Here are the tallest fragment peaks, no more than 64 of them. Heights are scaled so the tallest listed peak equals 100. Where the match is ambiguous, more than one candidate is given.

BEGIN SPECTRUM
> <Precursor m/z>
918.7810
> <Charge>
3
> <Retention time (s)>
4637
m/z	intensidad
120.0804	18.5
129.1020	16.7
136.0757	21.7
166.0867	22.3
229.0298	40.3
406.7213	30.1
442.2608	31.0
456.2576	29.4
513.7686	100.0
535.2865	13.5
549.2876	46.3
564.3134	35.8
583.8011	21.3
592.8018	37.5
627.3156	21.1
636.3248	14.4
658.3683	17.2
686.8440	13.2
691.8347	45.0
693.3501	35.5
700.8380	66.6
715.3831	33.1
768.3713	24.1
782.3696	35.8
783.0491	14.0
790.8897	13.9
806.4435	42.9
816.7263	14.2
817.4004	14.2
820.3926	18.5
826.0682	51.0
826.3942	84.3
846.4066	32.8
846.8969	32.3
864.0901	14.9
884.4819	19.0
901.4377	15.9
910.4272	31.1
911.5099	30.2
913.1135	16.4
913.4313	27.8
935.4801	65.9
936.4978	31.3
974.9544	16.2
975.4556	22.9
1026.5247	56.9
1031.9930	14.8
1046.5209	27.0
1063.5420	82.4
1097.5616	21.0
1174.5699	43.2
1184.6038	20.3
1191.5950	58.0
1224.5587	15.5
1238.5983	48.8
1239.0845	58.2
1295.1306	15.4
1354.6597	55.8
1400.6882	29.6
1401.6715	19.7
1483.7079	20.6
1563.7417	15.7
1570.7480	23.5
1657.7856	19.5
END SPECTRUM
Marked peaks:
- 166.09: y1 +F
- 564.31: y4 +REL
- 693.35: y5 +E
- 806.44: y6 +L
- 935.48: y7 +E
- 1063.54: y8 +Q
- 1191.60: y9 +Q
- 1354.66: y10 +Y
- 1483.71: y11 +E
- 1570.75: y12 +S
- 1657.79: y13 +S
- 658.37: b6
- 715.38: b7 +G
- 406.72: b8 2+ +P
- 911.51: b9 +V
- 456.26: b9 2+
- 1026.52: b10 +D
- 513.77: b10 2+
- 1097.56: b11 +A
- 549.29: b11 2+
- 1184.60: b12 +S
- 592.80: b12 2+
- 636.32: b13 2+ +S
- 1400.69: b14 +E
- 700.84: b14 2+
- 1563.74: b15 +Y
- 782.37: b15 2+
- 846.41: b16 2+ +Q
- 910.43: b17 2+ +Q
- 974.95: b18 2+ +E
- 1238.60: b22 2+
- 1295.13: b23 2+ +L
- 1046.52: y8-NH3
- 1174.57: y9-NH3
- 820.39: y13-H2O 2+
- 913.43: y15-H2O 2+
- 583.80: b12-H2O 2+
- 627.32: b13-H2O 2+
- 691.83: b14-H2O 2+
- 901.44: b17-H2O 2+
- 913.11: precursor-NH3 3+
- 120.08: imm(F)
- 136.08: imm(Y)
- 975.46: b18 2+ M+1
Ranked matches:
- KRQTSGGPVDASSEYQQELERELF (0.99)
Molecular formula: C117H184N34O43
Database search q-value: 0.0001
From protein: ATP synthase peripheral stalk subunit F6, mitochondrial (ATP5PF, P18859)
Protein positions: 53-76
Neutral mass: 2753.321 Da

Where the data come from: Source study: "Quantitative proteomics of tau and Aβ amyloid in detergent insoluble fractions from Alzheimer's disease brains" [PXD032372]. Derived from Homo sapiens. Proteins were subjected to digestion with Lys-N. Instrument = Orbitrap Eclipse; fragmentation = HCD.